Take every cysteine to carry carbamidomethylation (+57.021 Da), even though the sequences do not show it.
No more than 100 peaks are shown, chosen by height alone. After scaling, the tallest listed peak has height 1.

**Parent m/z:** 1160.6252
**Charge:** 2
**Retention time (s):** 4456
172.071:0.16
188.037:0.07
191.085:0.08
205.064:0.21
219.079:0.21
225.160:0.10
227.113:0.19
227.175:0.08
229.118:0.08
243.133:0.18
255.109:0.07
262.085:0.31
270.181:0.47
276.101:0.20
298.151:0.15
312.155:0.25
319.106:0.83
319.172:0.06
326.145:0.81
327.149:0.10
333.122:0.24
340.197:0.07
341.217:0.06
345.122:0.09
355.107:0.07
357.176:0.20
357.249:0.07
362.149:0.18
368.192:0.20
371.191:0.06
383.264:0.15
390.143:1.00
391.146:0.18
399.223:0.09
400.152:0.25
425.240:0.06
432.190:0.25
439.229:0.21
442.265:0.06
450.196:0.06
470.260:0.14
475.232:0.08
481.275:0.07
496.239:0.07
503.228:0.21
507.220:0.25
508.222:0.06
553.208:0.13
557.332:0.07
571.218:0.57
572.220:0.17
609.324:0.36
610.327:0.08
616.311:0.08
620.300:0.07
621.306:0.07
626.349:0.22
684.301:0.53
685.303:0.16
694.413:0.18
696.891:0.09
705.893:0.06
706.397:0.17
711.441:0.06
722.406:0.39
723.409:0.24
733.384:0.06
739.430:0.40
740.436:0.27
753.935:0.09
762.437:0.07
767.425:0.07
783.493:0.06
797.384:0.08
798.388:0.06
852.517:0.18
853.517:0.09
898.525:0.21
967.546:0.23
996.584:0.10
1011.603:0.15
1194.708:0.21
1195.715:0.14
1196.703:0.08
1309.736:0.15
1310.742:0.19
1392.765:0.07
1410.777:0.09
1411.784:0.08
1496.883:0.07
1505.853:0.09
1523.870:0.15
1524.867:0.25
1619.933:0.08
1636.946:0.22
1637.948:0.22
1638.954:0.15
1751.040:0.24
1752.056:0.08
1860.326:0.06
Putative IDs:
- IGVIENLIDKVDTLIIGGGM(ox)AY (prob. 99%)
Modifications: oxidation on M20; Precursor mass error: -1.6 ppm; Intensity explained: 57%; Cleavages seen: 13 of 21; Taxon: Acetivibrio thermocellus; Precursor neutral mass: 2319.236 Da; Order taken from the database: I1-V3, E5-N6, K10-V11, M20-Y22
Ion assignments:
internal GGGM(ox)	319.106
y6	571.218
y7	684.301
b3	270.181
b7	739.430
b7-NH3	722.406
b6-NH3	609.324
internal GGM(ox)	262.085
b7 M+1	740.436
b14 M+1	1524.867
y6-CH4SO	507.220
y3	400.152
b7-NH3 M+1	723.409
internal GGM(ox)A	333.122
b9	967.546
b15 M+1	1637.948
b6	626.349
b15	1636.946
b11	1194.708
internal GM(ox)A	276.101
internal IEN	357.176
b12 M+1	1310.742
b8	852.517
y6 M+1	572.220
internal GGG	172.071
y7 M+1	685.303
b12	1309.736
b14	1523.870
b4	383.264
b15 M+2	1638.954
internal IENL	470.260
b11 M+1	1195.715
b8 M+1	853.517
internal GVIE	399.223
b14-H2O	1505.853
b13-H2O^2+	696.891
b13	1410.777
b15-NH3	1619.933
b13 M+1	1411.784
b6-NH3 M+1	610.327
y8	797.384
y7-CH4SO	620.300
b13-H2O	1392.765
b14^2+	762.437
y5-CH4SO	450.196
y8 M+1	798.388
b13^2+	705.893
a7	711.441
y6-CH4SO M+1	508.222
internal NLI	341.217
y8-CH4SO	733.384

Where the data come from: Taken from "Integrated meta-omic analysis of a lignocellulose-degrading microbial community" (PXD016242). Conditions of this sample: organism: SEM1b microbial consortium (Ruminiclostridium thermocellum, Coprothermobacter proteolyticus, Methanothermobacter thermautotrophicus and others); material: cells from culture; medium: spruce cellulose medium; time: 18 h. Digest: trypsin. Instrument = Q Exactive; fragmentation = HCD.